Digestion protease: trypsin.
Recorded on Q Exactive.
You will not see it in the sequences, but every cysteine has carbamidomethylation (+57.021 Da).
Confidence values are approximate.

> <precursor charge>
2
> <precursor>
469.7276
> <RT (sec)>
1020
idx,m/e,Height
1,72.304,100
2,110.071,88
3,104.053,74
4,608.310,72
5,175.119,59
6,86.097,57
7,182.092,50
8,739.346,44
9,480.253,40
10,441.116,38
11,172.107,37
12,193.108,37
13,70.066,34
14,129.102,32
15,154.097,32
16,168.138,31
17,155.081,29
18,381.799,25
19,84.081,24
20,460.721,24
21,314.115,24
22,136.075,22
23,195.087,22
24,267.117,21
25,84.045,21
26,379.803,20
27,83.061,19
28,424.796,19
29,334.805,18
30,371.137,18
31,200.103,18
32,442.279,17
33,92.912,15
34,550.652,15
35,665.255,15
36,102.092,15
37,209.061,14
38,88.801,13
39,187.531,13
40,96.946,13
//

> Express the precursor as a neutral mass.
937.441 Da, found by subtracting 1.00728 from the m/z and multiplying the difference by 2.

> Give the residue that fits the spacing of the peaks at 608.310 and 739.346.
The interval measures 131.036 and matches methionine (M), residue mass 131.040.

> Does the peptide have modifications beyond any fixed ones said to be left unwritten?
No, nothing to report.

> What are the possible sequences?
QAMGAAAYR (0.99)

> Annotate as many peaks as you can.
84.05 → Q-NH3 immonium
104.05 → M immonium
136.08 → Y immonium
172.11 → a(2)
175.12 → y(1)
182.09 → b(2)-H2O
200.10 → b(2)
314.12 → b(3)-NH3
371.14 → b(4)-NH3
460.72 → p-H2O++
480.25 → y(4)
608.31 → y(6)
739.35 → y(7)

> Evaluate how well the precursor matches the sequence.
m/z calculated: 469.7293. Resulting error: -3.6 ppm.